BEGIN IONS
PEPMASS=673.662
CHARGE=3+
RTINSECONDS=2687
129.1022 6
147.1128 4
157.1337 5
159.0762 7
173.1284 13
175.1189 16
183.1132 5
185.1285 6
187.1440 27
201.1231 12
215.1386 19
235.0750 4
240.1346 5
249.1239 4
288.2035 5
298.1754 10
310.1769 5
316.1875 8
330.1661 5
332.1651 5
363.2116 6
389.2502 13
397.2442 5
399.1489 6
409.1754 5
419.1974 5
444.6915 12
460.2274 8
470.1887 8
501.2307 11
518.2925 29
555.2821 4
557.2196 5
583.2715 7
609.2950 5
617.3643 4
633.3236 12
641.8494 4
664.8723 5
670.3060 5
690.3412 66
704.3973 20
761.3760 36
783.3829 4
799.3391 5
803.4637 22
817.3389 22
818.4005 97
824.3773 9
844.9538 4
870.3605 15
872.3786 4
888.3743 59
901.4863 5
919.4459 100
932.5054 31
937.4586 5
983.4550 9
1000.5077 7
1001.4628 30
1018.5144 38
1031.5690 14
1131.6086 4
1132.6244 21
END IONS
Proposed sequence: LAM[Oxidation]SPDGEAIVTGAGDETLR
Probability correct: 99%
Alternatives: -
PTMs: oxidation on M3
Molecular formula: C83H139N23O33S
Organism: Homo sapiens
Precursor neutral mass: 2017.964 Da
Order taken from the database: L1-A2, P5-E8
Fragment assignments: {"y1": 175.1189, "y2": 288.2035, "y3": 389.2502, "y4": 518.2925, "y5": 633.3236, "y6": 690.3412, "y7": 761.3760, "y8": 818.4005, "y9": 919.4459, "y9++": 460.2274, "y10": 1018.5144, "y11": 1131.6086, "b2": 185.1285, "b3": 332.1651, "b4": 419.1974, "b8": 817.3389, "b9": 888.3743, "b10": 1001.4628, "y10-H2O": 1000.5077, "b9-CH4SO": 824.3773, "b9-H2O": 870.3605, "b10-CH4SO": 937.4586, "b10-H2O": 983.4550, "a2": 157.1337, "int TG": 159.0762, "int VT-CO": 173.1284, "int VT-H2O": 183.1132, "int TL-CO": 187.1440, "int VT": 201.1231, "int TL": 215.1386, "int M[Oxidation]S": 235.0750, "int PDGE": 399.1489, "int PDGEA": 470.1887, "int PDGEAI": 583.2715}

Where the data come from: The sample under study is from Homo sapiens. The data were collected using HCD fragmentation.